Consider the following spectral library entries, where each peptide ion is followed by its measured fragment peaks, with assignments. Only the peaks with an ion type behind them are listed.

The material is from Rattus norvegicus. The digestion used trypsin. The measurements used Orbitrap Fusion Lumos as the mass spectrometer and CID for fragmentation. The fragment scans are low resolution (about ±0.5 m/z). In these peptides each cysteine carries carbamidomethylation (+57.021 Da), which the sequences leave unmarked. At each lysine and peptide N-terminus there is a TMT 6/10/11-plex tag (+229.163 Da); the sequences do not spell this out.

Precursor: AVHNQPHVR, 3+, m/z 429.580
BEGIN PEAKS
175.10	4 = y(1)
254.84	10 = y(4)^2+
269.22	18 = b(3)^2+
274.17	3 = y(2)
301.27	2 = b(1)
326.23	46 = b(4)^2+
376.06	39 = y(6)^2+
382.22	3 = b(2)-H2O
390.30	100 = b(5)^2+
400.23	13 = b(2)
401.18	3 = b(2) M+1
411.31	7 = y(3)
507.47	8 = b(7)^2+
508.27	97 = y(4)
509.24	22 = y(4) M+1
537.31	25 = b(3)
538.26	5 = b(3) M+1
556.88	9 = b(8)^2+
636.33	12 = y(5)
637.28	2 = y(5) M+1
651.33	6 = b(4)
652.40	2 = b(4) M+1
750.35	6 = y(6)
751.34	1 = y(6) M+1
779.38	4 = b(5)
END PEAKS
Estimated confidence: 99%

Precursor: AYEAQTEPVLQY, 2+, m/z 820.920
BEGIN PEAKS
310.20	9 = y(2)
423.19	3 = y(3)
505.32	6 = y(4)-NH3
602.31	3 = y(5)-NH3
619.30	54 = y(5)
730.36	10 = y(6)-H2O
748.35	4 = y(6)
792.35	8 = b(5)
811.83	17 = precursor-H2O^2+
893.38	6 = b(6)
977.57	3 = y(8)
1022.50	100 = b(7)
1023.51	7 = b(7) M+1
1218.66	16 = b(9)
1331.70	20 = b(10)
END PEAKS
Estimated confidence: 99%

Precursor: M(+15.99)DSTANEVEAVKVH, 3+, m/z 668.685
BEGIN PEAKS
255.17	3 = y(2)
492.26	2 = b(2)
497.64	17 = b(7)^2+
505.71	4 = y(7)^2+
547.17	8 = b(8)^2+
611.72	6 = b(9)^2+
612.34	12 = y(3)
613.40	2 = y(3) M+1
627.46	5 = y(9)^2+
647.40	100 = b(10)^2+
711.38	6 = y(4)
751.35	7 = b(5)
782.43	5 = y(5)
865.36	4 = b(6)
875.53	25 = b(12)^2+
911.53	10 = y(6)
912.46	2 = y(6) M+1
925.07	48 = b(13)^2+
994.34	12 = b(7)
995.32	2 = b(7) M+1
1093.49	3 = b(8)
END PEAKS
Estimated confidence: 99%

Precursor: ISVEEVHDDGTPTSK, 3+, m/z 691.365
BEGIN PEAKS
343.27	3 = b(1)
376.25	8 = y(1)
463.27	6 = y(2)
512.37	20 = b(7)^2+
564.29	4 = y(3)
569.78	22 = b(8)^2+
584.80	4 = y(9)-H2O^2+
593.97	15 = y(9)^2+
627.51	43 = b(9)^2+
634.46	11 = y(10)-H2O^2+
643.31	18 = y(10)^2+
656.00	29 = b(10)^2+
658.43	9 = b(4)
659.37	5 = b(4) M+1
661.38	100 = y(4)
662.32	27 = y(4) M+1
685.54	42 = precursor-H2O^3+
697.55	42 = b(11)-H2O^2+
706.56	35 = b(11)^2+
759.42	3 = a(5)
762.40	6 = y(5)
787.41	34 = b(5)
788.42	10 = b(5) M+1
801.47	3 = y(6)-H2O
819.44	12 = y(6)
820.44	5 = y(6) M+1
886.47	31 = b(6)
887.42	15 = b(6) M+1
934.52	9 = y(7)
935.49	3 = y(7) M+1
1049.54	10 = y(8)
1050.56	5 = y(8) M+1
END PEAKS
Estimated confidence: 99%

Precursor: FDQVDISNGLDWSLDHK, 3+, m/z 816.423
BEGIN PEAKS
376.26	40 = y(1)
414.88	41 = y(5)^2+ or y(8)^3+
513.40	75 = y(2)
603.31	70 = b(9)^2+
628.25	100 = y(3)
650.17	31 = y(9)^2+
741.44	46 = y(4)
807.36	68 = y(12)^2+
828.42	64 = y(5)
834.39	76 = b(5)
844.80	31 = b(13)-H2O^2+
914.86	41 = y(14)^2+
947.47	100 = b(6)
1014.48	61 = y(6)
1034.47	56 = b(7)
1036.11	60 = y(16)^2+
1129.62	43 = y(7)
END PEAKS
Estimated confidence: 99%